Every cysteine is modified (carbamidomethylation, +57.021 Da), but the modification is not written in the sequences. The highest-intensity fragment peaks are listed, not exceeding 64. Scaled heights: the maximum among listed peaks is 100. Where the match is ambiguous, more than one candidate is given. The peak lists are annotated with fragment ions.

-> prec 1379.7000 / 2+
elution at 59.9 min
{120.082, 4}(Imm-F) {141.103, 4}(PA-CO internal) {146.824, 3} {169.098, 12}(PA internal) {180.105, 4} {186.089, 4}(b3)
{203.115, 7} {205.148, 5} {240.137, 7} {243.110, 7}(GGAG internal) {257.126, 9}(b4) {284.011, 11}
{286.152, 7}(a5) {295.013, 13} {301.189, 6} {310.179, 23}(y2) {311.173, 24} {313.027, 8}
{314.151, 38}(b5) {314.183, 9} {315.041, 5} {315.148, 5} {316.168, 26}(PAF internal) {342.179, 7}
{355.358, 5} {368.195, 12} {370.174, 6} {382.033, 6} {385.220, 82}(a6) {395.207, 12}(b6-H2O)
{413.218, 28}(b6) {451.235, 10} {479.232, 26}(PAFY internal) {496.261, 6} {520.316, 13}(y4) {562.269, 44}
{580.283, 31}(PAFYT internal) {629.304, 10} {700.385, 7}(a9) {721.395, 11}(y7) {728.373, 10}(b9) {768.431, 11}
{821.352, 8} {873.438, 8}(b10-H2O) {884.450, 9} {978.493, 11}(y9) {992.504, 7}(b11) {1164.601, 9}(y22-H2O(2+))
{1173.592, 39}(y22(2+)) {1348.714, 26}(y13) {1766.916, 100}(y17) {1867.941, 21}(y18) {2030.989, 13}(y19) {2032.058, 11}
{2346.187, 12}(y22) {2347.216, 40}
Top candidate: AGGAGVPAFYTPTGYGTLVQEGGSPIKY
P(correct): 90%
Calculated mass: 2757.3650 Da; Mass error: +7.4 ppm; Explained intensity: 67%; Bond coverage: 12 of 27; Species: Homo sapiens; Residues the ladder does not order: A1-G3, P7-F9, P12-Y15, G16-V19, Q20-E21, G22-S24, P25-I26, K27-Y28

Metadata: The sample was obtained from Homo sapiens. Acquired with HCD fragmentation.